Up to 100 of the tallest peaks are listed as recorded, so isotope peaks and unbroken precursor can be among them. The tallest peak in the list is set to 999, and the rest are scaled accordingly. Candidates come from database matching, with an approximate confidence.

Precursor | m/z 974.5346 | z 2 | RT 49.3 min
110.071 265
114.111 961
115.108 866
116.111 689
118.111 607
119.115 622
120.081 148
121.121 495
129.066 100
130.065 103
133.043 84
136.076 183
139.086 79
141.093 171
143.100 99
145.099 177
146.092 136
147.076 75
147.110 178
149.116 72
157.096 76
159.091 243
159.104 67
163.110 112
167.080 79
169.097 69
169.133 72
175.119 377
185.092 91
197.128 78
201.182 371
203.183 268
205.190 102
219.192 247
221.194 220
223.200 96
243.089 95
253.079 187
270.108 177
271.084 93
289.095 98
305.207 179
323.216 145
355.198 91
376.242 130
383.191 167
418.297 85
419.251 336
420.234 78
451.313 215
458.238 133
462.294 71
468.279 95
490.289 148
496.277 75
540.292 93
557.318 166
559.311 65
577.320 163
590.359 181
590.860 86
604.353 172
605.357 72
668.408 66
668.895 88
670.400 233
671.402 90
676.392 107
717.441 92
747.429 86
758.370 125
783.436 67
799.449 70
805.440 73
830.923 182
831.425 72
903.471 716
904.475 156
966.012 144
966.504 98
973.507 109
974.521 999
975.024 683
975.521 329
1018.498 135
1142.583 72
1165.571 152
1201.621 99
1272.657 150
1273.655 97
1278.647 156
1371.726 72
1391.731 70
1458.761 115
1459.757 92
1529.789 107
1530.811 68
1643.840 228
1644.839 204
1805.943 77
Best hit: (+304.21)-NASVASSVEELPVWR
Reliability: 90%
Modifications: an iTRAQ 8-plex tag on the N-terminus
Theoretical neutral mass: 1947.0368 Da
Matched intensity: 56%
Backbone bonds with an ion: 9 of 14
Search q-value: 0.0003
Protein: Sodium/glucose cotransporter 4 (C7M84_022026, A0A423UBD4)
Residues: 588-602
Observed mass: 1947.055 Da
Residues the ladder does not order: S6-E9, P12-W14
Peak annotations: 114.111 = reporter ion | 115.108 = reporter ion | 116.111 = reporter ion | 118.111 = reporter ion | 119.115 = reporter ion | 121.121 = reporter ion | 159.091 = W immonium | 175.119 = y1 | 419.251 = b1 | 462.294 = a2 | 490.289 = b2 | 540.292 = y4-NH3 | 557.318 = y4 | 559.311 = b3-H2O | 577.320 = b3 | 670.400 = y5 | 671.402 = y5 M+1 | 676.392 = b4 | 747.429 = b5 | 799.449 = y6 | 903.471 = b7-H2O | 904.475 = b7-H2O M+1 | 966.012 = precursor-NH3++ | 974.521 = precursor++ | 975.024 = precursor++ M+1 | 975.521 = precursor++ M+2 | 1201.621 = y10 | 1272.657 = y11 | 1273.655 = y11 M+1 | 1278.647 = b10 | 1371.726 = y12 | 1391.731 = b11 | 1458.761 = y13 | 1459.757 = y13 M+1 | 1529.789 = y14

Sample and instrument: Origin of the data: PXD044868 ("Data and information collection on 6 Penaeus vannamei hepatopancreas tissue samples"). The analysed material came from Penaeus vannamei. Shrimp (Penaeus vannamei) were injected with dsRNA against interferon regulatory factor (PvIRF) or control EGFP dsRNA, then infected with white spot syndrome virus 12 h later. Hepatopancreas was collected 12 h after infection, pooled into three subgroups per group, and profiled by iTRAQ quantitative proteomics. Experimental condition: material: hepatopancreas; treatment: white spot syndrome virus infection; time: 12 h post infection. The proteins were cleaved with trypsin. Mass spectrometer: Q Exactive HF.